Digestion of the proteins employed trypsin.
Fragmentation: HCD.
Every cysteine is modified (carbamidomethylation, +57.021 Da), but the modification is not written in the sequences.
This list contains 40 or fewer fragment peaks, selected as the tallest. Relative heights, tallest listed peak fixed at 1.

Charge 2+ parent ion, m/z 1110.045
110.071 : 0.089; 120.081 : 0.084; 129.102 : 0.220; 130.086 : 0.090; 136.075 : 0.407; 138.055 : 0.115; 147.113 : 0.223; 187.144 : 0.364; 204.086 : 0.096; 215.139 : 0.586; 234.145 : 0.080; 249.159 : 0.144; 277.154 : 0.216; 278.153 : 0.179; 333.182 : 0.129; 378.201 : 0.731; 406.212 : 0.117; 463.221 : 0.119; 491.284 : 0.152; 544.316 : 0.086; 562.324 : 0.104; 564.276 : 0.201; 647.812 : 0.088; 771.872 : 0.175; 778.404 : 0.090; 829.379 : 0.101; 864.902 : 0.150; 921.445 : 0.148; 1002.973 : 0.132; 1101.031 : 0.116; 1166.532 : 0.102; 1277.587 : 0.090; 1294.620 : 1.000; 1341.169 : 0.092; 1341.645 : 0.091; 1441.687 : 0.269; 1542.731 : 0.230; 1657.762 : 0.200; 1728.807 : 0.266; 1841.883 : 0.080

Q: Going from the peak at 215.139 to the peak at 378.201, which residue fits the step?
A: gap=163.062; residue=tyrosine (Y); residue mass=163.063

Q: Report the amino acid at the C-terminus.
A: Lysine (K)

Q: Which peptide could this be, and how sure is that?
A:
* TLYLADTFPTNFRDSAGAMK, confident, 99%

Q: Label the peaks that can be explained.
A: [(1294.620, "y12+"), (378.201, "b3+"), (215.139, "b2+"), (136.075, "Imm-Y"), (187.144, "a2+"), (1441.687, "y13+"), (1728.807, "y16+"), (1542.731, "y14+"), (147.113, "y1+"), (129.102, "y1-H2O+"), (277.154, "int. LY"), (564.276, "y6+"), (1657.762, "y15+"), (278.153, "y2+"), (771.872, "y14++"), (491.284, "b4+"), (864.902, "y16++"), (921.445, "y17++"), (249.159, "int. LY-CO"), (1002.973, "y18++"), (463.221, "int. YLAD"), (406.212, "y4+"), (1101.031, "prec-H2O++"), (562.324, "b5+"), (829.379, "y15++"), (130.086, "y1-NH3+"), (778.404, "b7+"), (1277.587, "y12-NH3+"), (647.812, "y12++"), (544.316, "b5-H2O+"), (120.081, "Imm-F"), (1841.883, "y17+")]

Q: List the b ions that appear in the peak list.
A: b2, b3, b4, b5 and b7.

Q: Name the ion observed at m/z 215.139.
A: m/z 215.139 corresponds to b2+, i.e. the first 2 residues (TL), charge 1+.